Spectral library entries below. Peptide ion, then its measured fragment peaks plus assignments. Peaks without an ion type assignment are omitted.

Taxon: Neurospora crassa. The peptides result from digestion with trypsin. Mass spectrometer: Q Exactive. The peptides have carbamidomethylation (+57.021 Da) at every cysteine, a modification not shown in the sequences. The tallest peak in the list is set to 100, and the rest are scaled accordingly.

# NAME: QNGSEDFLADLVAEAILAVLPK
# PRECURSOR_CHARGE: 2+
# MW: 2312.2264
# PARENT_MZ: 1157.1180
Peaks
101.071 : 4 = a1
120.081 : 6 = imm F
129.103 : 18 = y1-H2O
130.087 : 6 = y1-NH3
147.113 : 19 = y1
225.098 : 9 = b2-H2O
226.083 : 28 = b2-NH3
226.155 : 19 = y2-H2O
243.109 : 16 = b2
244.166 : 100 = y2
272.126 : 5 = AEA internal
282.121 : 5 = b3-H2O
283.104 : 5 = b3-NH3
284.198 : 9 = LVA internal
298.213 : 6 = AIL internal
300.156 : 17 = LAD internal
332.110 : 9 = SED internal
357.250 : 47 = y3
370.136 : 17 = b4-NH3
371.193 : 8 = VAEA internal
385.209 : 7 = AEAI internal
389.132 : 16 = GSED internal
397.282 : 6 = ILAV internal
399.225 : 13 = ADLV internal
447.222 : 6 = DFLA internal
456.318 : 20 = y4
499.179 : 7 = b5-NH3
527.356 : 20 = y5
613.223 : 18 = b6-H2O
614.208 : 60 = b6-NH3
631.236 : 5 = b6
760.293 : 5 = b7-H2O
761.273 : 24 = b7-NH3
874.357 : 7 = b8-NH3
1024.632 : 16 = y10
1059.440 : 5 = b10-H2O
1060.423 : 5 = b10-NH3
1077.448 : 5 = b10
1173.503 : 6 = b11-NH3
Probability: 0.99

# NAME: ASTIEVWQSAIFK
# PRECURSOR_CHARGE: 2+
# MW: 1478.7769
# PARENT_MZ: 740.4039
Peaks
101.072 : 19 = imm Q
102.056 : 11 = imm E
120.081 : 73 = imm F
129.103 : 48 = y1-H2O
130.087 : 30 = y1-NH3
141.066 : 8 = b2-H2O
147.113 : 35 = y1
159.078 : 8 = b2
159.092 : 100 = imm W
242.114 : 52 = b3-H2O
260.124 : 7 = b3
272.162 : 7 = SAI internal
294.182 : 24 = y2
326.173 : 9 = TIE-H2O internal
344.186 : 6 = TIE internal
355.200 : 11 = b4-H2O
407.267 : 13 = y3
414.215 : 7 = VWQ internal
478.302 : 8 = y4
565.338 : 20 = y5
676.365 : 7 = y6-NH3
693.388 : 8 = y6
879.477 : 27 = y7
978.551 : 15 = y8
1107.590 : 14 = y9
Probability: 0.90